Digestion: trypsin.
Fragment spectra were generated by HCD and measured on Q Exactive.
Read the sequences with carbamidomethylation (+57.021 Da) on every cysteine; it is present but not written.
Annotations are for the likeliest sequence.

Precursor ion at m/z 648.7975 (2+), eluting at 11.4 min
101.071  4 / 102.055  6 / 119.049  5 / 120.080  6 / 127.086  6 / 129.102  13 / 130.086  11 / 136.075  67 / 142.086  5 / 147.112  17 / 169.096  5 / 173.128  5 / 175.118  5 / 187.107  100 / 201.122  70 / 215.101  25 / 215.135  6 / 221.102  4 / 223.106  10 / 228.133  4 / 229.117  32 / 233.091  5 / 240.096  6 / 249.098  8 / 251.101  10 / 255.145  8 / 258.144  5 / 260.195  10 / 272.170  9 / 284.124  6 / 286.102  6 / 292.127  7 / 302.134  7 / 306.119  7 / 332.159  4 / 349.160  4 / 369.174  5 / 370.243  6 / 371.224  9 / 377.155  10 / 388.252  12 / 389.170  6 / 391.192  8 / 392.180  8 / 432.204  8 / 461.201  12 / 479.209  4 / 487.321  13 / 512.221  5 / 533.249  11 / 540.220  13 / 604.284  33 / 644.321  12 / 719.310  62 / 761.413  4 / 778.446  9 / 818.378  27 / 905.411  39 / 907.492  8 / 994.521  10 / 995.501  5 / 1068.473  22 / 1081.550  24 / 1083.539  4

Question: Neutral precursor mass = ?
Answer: Multiplying (m/z − 1.00728) by 2 gives a neutral mass of 1295.580 Da.

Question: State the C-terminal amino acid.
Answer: Arginine (R).

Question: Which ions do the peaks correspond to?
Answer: y1 (175.118), y2 (272.170), y3 (432.204), y4 (533.249), y5 (604.284), y6 (719.310), y7 (818.378), y8 (905.411), y9 (1068.473), b2 (229.117), b3 (392.180), b4 (479.209), y2-17 (255.145), b4-18 (461.201), a2 (201.122), internal SV-18 (169.096), internal SV (187.107), internal VD (215.101), internal YS-28 (223.106), internal YS-18 (233.091), internal YS (251.101), internal SVD-18 (284.124), internal SVD (302.134), imm(Y) (136.075)

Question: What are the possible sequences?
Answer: DIYSVDATCPR (very strong)

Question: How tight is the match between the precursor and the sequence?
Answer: The calculated m/z comes out at 648.7981, for an error of -0.9 ppm.